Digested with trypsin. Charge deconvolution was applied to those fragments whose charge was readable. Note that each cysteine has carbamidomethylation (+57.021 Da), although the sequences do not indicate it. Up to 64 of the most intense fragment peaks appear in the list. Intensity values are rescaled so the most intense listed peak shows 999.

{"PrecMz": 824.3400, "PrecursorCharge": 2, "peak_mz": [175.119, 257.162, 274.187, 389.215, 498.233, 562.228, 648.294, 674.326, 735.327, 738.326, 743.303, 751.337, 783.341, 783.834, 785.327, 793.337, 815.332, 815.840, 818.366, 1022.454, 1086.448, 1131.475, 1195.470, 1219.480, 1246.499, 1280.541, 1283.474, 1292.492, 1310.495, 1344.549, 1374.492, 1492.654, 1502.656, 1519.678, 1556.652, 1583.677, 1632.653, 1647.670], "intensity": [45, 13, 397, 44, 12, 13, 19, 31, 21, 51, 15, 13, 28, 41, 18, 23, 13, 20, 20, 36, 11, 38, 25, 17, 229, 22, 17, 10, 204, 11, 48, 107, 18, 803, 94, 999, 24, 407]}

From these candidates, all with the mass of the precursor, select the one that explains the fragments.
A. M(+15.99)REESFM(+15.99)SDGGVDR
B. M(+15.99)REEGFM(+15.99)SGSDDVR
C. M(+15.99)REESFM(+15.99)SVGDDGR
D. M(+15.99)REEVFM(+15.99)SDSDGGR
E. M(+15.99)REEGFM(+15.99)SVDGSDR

M(+15.99)REEGFM(+15.99)SGSDDVR, choice B.

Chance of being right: 99%
What each peak is:
m/z 175.12: y1
m/z 257.16: y2-NH3
m/z 274.19: y2
m/z 389.22: y3
m/z 498.23: b4-CH4SO
m/z 562.23: b4
m/z 648.29: y6
m/z 735.33: y7
m/z 815.33: parent-H2O(2+)
m/z 815.84: parent-H2O(2+) isotope
m/z 818.37: y8-CH4SO
m/z 1022.45: y10-CH4SO
m/z 1086.45: y10
m/z 1195.47: b11-CH4SO
m/z 1280.54: y12-CH4SO
m/z 1310.50: b12-CH4SO
m/z 1344.55: y12
m/z 1374.49: b12
m/z 1647.67: parent